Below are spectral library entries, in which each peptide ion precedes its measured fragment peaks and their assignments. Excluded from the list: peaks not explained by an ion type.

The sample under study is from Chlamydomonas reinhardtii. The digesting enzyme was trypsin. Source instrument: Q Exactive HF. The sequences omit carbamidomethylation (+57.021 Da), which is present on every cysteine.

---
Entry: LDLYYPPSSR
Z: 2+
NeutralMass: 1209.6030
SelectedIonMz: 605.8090
masses: [136.076, 175.119, 201.124, 229.118, 249.160, 272.149, 277.156, 282.144, 299.140, 327.134, 342.203, 392.181, 429.206, 446.237, 526.264, 543.288, 706.352, 869.415, 982.494, 1097.525]
heights: [6, 4, 3, 8, 5, 1, 4, 1, 4, 2, 9, 7, 1, 13, 15, 100, 72, 54, 21, 9]
ion: ["immonium Y", "y1", "a2", "b2", "internal LY-CO", "y5^2", "internal LY", "internal PPS", "internal YY-CO", "internal YY", "b3", "internal DLY", "y4-NH3", "y4", "y5-NH3", "y5", "y6", "y7", "y8", "y9"]
ID confidence: 99%

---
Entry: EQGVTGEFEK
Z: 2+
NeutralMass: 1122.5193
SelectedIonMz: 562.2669
masses: [102.055, 120.081, 130.087, 147.113, 240.099, 258.144, 276.155, 288.117, 297.118, 298.100, 423.225, 552.265, 554.252, 609.289, 692.314, 710.332, 809.407, 866.428]
heights: [4, 3, 4, 6, 11, 14, 11, 4, 16, 6, 24, 6, 3, 38, 11, 100, 6, 55]
ion: ["a1", "immonium F", "y1-NH3", "y1", "b2-H2O", "y2-H2O", "y2", "internal TGE", "b3-H2O", "b3-NH3", "y3", "y4", "b6-H2O", "y5", "y6-H2O", "y6", "y7", "y8"]
ID confidence: 99%

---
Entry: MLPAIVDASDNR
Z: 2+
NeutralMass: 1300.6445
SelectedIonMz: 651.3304
masses: [141.103, 169.098, 175.119, 217.138, 245.132, 282.182, 289.162, 562.259, 677.284, 776.353, 889.436, 960.467, 1057.528]
heights: [4, 12, 5, 10, 2, 11, 13, 48, 50, 100, 79, 64, 92]
ion: ["internal PA-CO", "internal PA", "y1", "a2", "b2", "internal LPA", "y2", "y5", "y6", "y7", "y8", "y9", "y10"]
ID confidence: 99%

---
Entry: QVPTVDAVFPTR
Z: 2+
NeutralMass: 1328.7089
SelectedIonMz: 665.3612
masses: [120.081, 171.114, 175.119, 197.129, 200.140, 228.135, 403.207, 690.385, 805.418, 904.482, 957.509, 1102.589]
heights: [1, 2, 3, 1, 6, 1, 3, 13, 19, 10, 31, 100]
ion: ["immonium F", "internal AV", "y1", "internal VP", "a2", "b2", "y7^2", "y6", "y7", "y8", "b9", "y10"]
ID confidence: 98%